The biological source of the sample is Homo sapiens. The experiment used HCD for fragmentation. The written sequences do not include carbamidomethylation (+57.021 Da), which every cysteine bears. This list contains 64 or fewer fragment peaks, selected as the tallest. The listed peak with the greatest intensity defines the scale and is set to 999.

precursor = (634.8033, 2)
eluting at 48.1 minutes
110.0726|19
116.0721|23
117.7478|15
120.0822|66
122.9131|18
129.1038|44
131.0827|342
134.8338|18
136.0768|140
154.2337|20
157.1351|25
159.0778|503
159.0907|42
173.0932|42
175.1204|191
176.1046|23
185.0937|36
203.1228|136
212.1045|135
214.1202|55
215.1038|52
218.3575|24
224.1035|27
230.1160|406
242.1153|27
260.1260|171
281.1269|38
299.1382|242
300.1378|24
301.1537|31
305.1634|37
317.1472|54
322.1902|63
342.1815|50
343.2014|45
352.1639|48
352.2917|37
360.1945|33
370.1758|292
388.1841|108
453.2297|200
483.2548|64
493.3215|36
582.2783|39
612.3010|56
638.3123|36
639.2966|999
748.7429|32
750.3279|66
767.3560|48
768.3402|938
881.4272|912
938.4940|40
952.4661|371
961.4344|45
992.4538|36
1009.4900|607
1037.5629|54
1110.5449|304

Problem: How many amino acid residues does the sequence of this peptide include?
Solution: Residues: 12.

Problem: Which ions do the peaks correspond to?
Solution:
- 175.1204: y1 +R
- 322.1902: y2 +F
- 453.2297: y3 +M
- 582.2783: y4 +Q[Deamidated]
- 639.2966: y5 +G
- 768.3402: y6 +E
- 881.4272: y7 +L
- 952.4661: y8 +A
- 1009.4900: y9 +G
- 1110.5449: y10 +T
- 159.0778: b2 +SA
- 260.1260: b3 +T
- 317.1472: b4 +G
- 388.1841: b5 +A
- 305.1634: y2-NH3
- 750.3279: y6-H2O
- 992.4538: y9-NH3
- 242.1153: b3-H2O
- 299.1382: b4-H2O
- 370.1758: b5-H2O
- 483.2548: b6-H2O
- 612.3010: b7-H2O
- 131.0827: a2
- 173.0932: internal AT
- 212.1045: internal ATG-H2O
- 230.1160: internal ATG
- 301.1537: internal ATGA
- 343.2014: internal TGAL
- 120.0822: imm(F)

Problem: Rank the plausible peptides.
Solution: SATGALEGQ[Deamidated]MFR
P(correct): 0.99